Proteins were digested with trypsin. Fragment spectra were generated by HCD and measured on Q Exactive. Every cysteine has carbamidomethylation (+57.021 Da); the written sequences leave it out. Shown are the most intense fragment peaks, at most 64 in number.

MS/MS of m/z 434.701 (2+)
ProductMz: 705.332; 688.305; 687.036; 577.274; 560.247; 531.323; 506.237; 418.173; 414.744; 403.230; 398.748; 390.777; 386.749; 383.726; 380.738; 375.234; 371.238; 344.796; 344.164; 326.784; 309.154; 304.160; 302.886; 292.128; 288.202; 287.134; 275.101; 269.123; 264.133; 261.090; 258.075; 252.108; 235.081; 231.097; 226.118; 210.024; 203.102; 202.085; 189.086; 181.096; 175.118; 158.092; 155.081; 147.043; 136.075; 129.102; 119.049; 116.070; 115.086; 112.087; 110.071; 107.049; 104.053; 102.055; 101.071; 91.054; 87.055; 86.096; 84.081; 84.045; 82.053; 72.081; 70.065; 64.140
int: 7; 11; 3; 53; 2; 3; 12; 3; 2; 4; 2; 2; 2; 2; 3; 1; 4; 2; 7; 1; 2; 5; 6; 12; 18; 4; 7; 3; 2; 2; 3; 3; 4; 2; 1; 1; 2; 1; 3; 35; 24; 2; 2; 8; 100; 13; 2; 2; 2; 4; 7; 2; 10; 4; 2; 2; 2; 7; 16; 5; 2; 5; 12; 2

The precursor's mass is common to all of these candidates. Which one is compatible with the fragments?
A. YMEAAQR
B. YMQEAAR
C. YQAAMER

The answer is C, YQAAMER. Compare the matched b and y ions: 2 for A, 2 for B and 6 for C.

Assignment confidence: 99%
Explained peaks: {"175.118": "y1 +R", "304.160": "y2 +E", "506.237": "y4 +AM", "577.274": "y5 +A", "705.332": "y6 +Q", "292.128": "b2 +YQ", "158.092": "y1-NH3", "287.134": "y2-NH3", "418.173": "y3-NH3", "560.247": "y5-NH3", "688.305": "y6-NH3", "344.164": "y6-H2O 2+", "275.101": "b2-NH3", "264.133": "a2", "261.090": "internal ME", "84.045": "E-H2O immonium", "101.071": "Q immonium", "102.055": "E immonium", "104.053": "M immonium", "112.087": "R-NH3 immonium", "136.075": "Y immonium"}